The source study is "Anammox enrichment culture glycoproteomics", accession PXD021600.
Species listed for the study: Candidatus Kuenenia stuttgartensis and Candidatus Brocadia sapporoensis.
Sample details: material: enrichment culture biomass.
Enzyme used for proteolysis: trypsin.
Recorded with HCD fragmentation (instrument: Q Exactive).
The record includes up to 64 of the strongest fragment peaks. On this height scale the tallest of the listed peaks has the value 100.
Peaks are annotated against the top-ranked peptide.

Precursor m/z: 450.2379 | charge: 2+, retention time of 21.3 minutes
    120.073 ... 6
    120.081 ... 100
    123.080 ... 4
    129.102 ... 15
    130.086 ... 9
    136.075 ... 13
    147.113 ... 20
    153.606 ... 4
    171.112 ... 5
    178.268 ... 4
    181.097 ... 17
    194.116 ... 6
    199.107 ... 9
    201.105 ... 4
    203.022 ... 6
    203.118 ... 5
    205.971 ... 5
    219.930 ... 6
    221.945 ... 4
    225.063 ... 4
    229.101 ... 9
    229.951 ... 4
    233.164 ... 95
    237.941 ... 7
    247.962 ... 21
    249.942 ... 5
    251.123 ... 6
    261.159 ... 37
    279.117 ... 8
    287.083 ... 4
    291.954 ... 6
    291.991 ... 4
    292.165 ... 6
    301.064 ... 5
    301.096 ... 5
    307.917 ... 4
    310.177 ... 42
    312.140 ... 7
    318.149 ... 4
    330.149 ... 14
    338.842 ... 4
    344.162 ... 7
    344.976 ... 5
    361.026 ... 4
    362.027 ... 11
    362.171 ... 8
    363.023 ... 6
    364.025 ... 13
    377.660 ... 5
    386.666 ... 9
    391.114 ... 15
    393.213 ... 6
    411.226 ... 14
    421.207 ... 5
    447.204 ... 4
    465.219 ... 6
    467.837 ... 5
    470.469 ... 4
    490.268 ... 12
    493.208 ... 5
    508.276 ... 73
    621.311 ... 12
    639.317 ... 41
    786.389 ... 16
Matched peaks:
mz,ion
147.113,y1
310.177,y2
411.226,y3
508.276,y4
639.317,y5
786.389,y6
261.159,b2
129.102,y1-H2O
130.086,y1-NH3
292.165,y2-H2O
393.213,y3-H2O
490.268,y4-H2O
621.311,y5-H2O
233.164,a2
171.112,internal PT-CO
181.097,internal PT-H2O
199.107,internal PT
201.105,internal MP-CO
229.101,internal MP
251.123,internal FM-CO
279.117,internal FM
312.140,internal MPT-H2O
330.149,internal MPT
344.162,internal PTY-H2O
362.171,internal PTY
493.208,internal MPTY
120.081,imm(F)
136.075,imm(Y)
Best match: LFMPTYK [98%]
Mods: none; Cleavages seen: 6 of 6; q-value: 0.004; Residues the ladder does not order: none